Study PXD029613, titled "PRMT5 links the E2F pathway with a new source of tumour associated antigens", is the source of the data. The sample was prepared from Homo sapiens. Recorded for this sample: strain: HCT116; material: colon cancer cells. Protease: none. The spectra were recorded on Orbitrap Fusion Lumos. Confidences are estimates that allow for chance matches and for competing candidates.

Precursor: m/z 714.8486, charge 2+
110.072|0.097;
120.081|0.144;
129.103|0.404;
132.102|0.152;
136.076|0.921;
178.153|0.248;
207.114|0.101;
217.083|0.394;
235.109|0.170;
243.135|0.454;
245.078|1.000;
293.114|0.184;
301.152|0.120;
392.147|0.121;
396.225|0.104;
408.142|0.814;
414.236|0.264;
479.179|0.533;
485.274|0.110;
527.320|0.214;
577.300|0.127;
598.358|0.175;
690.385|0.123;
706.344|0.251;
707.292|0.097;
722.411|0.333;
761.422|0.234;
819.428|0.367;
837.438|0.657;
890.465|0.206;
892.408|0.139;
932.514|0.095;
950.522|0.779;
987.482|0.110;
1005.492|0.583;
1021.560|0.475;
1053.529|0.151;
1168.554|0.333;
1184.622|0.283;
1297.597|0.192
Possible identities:
1. DEYALDGKIYEL [99%]
Mods: none | Error: +0.4 ppm | Cleavages seen: 9 of 11 | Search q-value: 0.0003 | Protein match: Rho GTPase-activating protein 5 (ARHGAP5, Q13017) | Residues: 621-632
Peak labels: 132.102 y1, 136.076 immonium Y, 207.114 int. YA-CO, 217.083 a2, 235.109 int. YA, 243.135 y2-H2O, 245.078 b2, 293.114 int. EY, 301.152 int. DGK, 408.142 b3, 414.236 int. LDGK, 479.179 b4, 706.344 precursor-NH3 2+, 707.292 b6, 722.411 y6, 819.428 y7-H2O, 837.438 y7, 892.408 b8, 932.514 y8-H2O, 950.522 y8, 987.482 b9-H2O, 1005.492 b9, 1021.560 y9, 1168.554 b10, 1184.622 y10, 1297.597 b11